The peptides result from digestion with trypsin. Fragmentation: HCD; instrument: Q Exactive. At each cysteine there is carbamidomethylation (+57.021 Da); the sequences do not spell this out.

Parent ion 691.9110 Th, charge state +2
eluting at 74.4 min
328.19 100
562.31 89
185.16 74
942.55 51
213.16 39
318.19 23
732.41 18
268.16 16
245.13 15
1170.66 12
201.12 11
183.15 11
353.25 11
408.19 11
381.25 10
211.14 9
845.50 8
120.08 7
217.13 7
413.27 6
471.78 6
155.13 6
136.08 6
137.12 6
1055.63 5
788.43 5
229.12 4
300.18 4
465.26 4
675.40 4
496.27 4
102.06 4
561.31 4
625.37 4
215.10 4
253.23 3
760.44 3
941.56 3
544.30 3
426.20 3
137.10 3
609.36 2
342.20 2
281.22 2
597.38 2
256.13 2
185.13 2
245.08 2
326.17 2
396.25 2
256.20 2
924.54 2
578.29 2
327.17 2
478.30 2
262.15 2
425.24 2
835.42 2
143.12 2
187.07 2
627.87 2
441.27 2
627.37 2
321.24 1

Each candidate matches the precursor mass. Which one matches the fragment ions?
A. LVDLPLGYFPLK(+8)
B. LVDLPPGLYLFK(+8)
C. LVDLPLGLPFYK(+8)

LVDLPLGLPFYK(+8), listed as C. A count of matched b and y ions gives 11 for A, 9 for B and 14 for C.

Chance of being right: 99%
Peak assignments: 120.08 = F immonium, 136.08 = Y immonium, 137.12 = y1-H2O, 155.13 = y1, 183.15 = int LP-CO, 185.16 = a2, 201.12 = int DL-CO, 211.14 = int LP, 213.16 = b2, 215.10 = int VD, 217.13 = int PF-CO, 229.12 = int DL, 245.13 = int PF, 268.16 = int PLG, 300.18 = y2-H2O, 318.19 = y2, 326.17 = int DLP, 328.19 = b3, 381.25 = int LPLG, 408.19 = int PFY, 413.27 = a4, 425.24 = int VDLP, 441.27 = b4, 465.26 = y3, 471.78 = y8^2+, 478.30 = int PLGLP, 544.30 = y4-H2O, 562.31 = y4, 625.37 = int PLGLPF, 675.40 = y5, 732.41 = y6, 845.50 = y7, 942.55 = y8, 1055.63 = y9, 1170.66 = y10